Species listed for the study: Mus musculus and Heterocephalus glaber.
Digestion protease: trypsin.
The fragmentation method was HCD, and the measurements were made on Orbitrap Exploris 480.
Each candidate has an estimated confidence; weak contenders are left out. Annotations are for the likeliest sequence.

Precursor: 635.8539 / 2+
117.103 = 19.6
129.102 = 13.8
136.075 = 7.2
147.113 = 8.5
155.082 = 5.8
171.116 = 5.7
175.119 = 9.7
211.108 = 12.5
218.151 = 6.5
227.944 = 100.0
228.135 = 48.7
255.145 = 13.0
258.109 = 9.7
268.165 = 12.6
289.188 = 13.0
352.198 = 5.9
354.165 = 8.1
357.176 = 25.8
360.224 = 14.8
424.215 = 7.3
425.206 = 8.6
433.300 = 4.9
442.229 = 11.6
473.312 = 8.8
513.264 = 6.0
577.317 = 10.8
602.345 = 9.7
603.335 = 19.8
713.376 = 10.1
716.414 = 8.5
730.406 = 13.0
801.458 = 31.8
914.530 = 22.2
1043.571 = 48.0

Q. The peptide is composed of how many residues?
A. Number of residues: 12.

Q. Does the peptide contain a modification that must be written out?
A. Negative.

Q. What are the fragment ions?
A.
m/z 147.113: y1
m/z 218.151: y2
m/z 289.188: y3
m/z 360.224: y4
m/z 473.312: y5
m/z 602.345: y6
m/z 730.406: y7
m/z 801.458: y8
m/z 914.530: y9
m/z 1043.571: y10
m/z 228.135: b2
m/z 357.176: b3
m/z 129.102: y1-H2O
m/z 713.376: y7-NH3
m/z 577.317: y11-H2O^2+
m/z 211.108: b2-NH3
m/z 258.109: int QE
m/z 442.229: int QELA

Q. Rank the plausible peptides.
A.
#1 VQELAQELAAAK - 99%

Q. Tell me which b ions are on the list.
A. b2 and b3.

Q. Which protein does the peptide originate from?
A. Peroxisomal membrane protein PEX14 (Pex14, A0AAX6RQI7, Heterocephalus glaber), residues 195 to 206; number of other genes with the same peptide: 1.